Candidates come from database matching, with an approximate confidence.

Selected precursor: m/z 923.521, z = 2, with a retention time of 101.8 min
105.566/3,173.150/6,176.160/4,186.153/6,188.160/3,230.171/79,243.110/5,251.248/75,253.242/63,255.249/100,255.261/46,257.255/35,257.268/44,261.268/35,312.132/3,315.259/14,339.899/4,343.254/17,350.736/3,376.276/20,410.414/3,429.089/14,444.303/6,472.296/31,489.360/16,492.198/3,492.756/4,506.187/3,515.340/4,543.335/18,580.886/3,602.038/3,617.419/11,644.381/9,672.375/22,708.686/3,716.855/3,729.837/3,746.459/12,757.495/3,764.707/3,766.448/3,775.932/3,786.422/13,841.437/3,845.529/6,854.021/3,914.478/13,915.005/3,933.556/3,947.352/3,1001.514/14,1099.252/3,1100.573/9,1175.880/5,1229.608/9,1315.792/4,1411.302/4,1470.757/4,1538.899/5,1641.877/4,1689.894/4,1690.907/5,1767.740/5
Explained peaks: y1 376.28, y2 489.36, y3 617.42, y4 746.46, y5 845.53, b1 343.25, b2 472.30, b3 543.34, b4 672.38, b5 786.42, b6 914.48, b7 1001.51, b8 1100.57, b11 1470.76, a1 315.26, a2 444.30, a3 515.34, a4 644.38, precursor-NH3^2 915.01, intact tag 230.17
Candidate: [TMT6plex]-LEAENQSVEQLK[TMT6plex] [firm, 99%]
PTMs: a TMT 6/10/11-plex tag on the N-terminus and a TMT 6/10/11-plex tag on K12
Elemental formula: C74[13C]8H138N18[15N]2O27
Neutral mass: 1845.027 Da

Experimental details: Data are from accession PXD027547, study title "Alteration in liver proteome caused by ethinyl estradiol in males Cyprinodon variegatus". The sample was sourced from Cyprinodon variegatus. Recorded for this sample: run type: fraction series; material: liver; sex: male; TMT mix: 5 ethinyl estradiol 100 ng/L pools and 5 solvent control (DMSO) pools; time: 7 days exposure. Digestion was done with trypsin. What were the spectra measured on? LTQ Orbitrap Elite.